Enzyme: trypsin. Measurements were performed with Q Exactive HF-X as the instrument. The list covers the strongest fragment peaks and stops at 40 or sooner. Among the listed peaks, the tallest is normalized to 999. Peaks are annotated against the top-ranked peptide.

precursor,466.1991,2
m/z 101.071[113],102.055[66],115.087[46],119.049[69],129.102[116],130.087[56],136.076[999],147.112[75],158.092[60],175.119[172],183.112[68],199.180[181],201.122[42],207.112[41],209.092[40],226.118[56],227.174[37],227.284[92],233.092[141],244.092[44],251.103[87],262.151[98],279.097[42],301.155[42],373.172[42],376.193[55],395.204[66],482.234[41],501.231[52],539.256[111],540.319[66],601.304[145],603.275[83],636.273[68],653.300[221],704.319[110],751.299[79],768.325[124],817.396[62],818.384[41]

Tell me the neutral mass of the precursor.
From (m/z − 1.00728) × 2 we get 930.384 Da.

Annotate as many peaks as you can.
175.119 is y1; 395.204 is y3; 482.234 is y4; 539.256 is y5; 653.300 is y6; 768.325 is y7; 279.097 is b2; 158.092 is y1-NH3; 636.273 is y6-NH3; 751.299 is y7-NH3; 251.103 is a2; 136.076 is immonium Y

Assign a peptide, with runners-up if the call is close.
YDNGSGYR, probability 99%

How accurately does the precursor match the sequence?
That is an error of +0.5 ppm, since the calculated m/z is 466.1989.

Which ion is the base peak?
m/z: 136.076 | Ion: immonium Y | Description: the immonium ion of tyrosine

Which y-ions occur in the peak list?
y1, y3, y4, y5, y6 and y7.

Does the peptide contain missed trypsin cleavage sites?
None present.